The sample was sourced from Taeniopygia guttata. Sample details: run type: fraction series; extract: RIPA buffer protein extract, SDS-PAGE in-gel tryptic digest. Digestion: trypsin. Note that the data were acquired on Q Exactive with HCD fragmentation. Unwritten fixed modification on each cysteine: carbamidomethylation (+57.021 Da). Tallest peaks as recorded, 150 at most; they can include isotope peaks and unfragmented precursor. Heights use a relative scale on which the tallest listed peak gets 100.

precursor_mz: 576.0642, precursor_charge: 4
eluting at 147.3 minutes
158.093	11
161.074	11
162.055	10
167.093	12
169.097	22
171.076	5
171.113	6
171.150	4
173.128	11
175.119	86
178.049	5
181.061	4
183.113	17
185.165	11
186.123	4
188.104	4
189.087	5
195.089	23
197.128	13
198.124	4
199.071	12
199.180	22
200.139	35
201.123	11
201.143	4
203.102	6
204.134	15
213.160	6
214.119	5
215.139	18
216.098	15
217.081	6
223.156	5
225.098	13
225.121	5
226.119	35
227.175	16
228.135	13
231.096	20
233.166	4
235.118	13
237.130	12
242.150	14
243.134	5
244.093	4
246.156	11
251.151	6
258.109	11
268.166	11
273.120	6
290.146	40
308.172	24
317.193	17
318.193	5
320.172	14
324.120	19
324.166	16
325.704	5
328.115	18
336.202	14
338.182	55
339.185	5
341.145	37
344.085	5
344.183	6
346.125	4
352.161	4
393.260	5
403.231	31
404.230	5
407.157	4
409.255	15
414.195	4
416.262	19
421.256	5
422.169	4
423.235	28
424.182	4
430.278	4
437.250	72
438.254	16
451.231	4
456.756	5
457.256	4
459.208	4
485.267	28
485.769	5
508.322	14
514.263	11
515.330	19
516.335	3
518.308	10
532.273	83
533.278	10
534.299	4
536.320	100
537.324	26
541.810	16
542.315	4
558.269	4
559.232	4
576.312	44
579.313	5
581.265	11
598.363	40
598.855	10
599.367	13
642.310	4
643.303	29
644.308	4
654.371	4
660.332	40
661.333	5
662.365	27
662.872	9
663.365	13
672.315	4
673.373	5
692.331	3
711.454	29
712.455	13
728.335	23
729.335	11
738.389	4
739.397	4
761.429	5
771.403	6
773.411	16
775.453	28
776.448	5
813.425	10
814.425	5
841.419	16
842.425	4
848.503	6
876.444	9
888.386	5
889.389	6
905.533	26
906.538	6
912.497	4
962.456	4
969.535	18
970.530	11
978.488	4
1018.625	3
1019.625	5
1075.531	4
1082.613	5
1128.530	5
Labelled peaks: 158.093 is y1-NH3, 173.128 is a2, 175.119 is y1, 183.113 is b2-H2O, 201.123 is b2, 242.150 is int(VAA), 246.156 is y2, 308.172 is int(LGH), 317.193 is y3, 318.193 is y3 isotope, 320.172 is b3-H2O, 324.166 is int(SHV), 328.115 is int(DTE-H2O), 336.202 is int(HVV), 338.182 is b3, 339.185 is b3 isotope, 341.145 is int(PQD), 344.183 is int(TEL), 346.125 is int(DTE), 409.255 is a4, 416.262 is y4, 421.256 is int(LLGH), 423.235 is int(SHVV), 437.250 is b4, 438.254 is b4 isotope, 456.756 is y8²⁺, 457.256 is y8²⁺ isotope, 459.208 is int(DTEL), 485.267 is y9²⁺, 485.769 is y9²⁺ isotope, 508.322 is a5, 515.330 is y5, 516.335 is y5 isotope, 518.308 is b5-H2O, 536.320 is b5, 537.324 is b5 isotope, 541.810 is y10²⁺, 542.315 is y10²⁺ isotope, 598.363 is y6-CH4SO, 599.367 is y6-CH4SO isotope, 662.365 is y6, 663.365 is y6 isotope, 711.454 is y7-CH4SO, 712.455 is y7-CH4SO isotope, 761.429 is b7, 775.453 is y7, 905.533 is y9-CH4SO, 906.538 is y9-CH4SO isotope, 969.535 is y9, 970.530 is y9 isotope, 1082.613 is y10
Shortlist:
  ISHVVPQDTELLGHLM(ox)VVAAR	0.99
Mods: oxidation on M16; Calculated mass: 2300.2311 Da; Intensity explained: 49%; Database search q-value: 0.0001; Protein: Histidine triad nucleotide binding protein 2 (HINT2, H0YUB3); Protein positions: 97-117; Taxon: Taeniopygia guttata; Order taken from the database: I1-S2, P6-Q7, D8-L11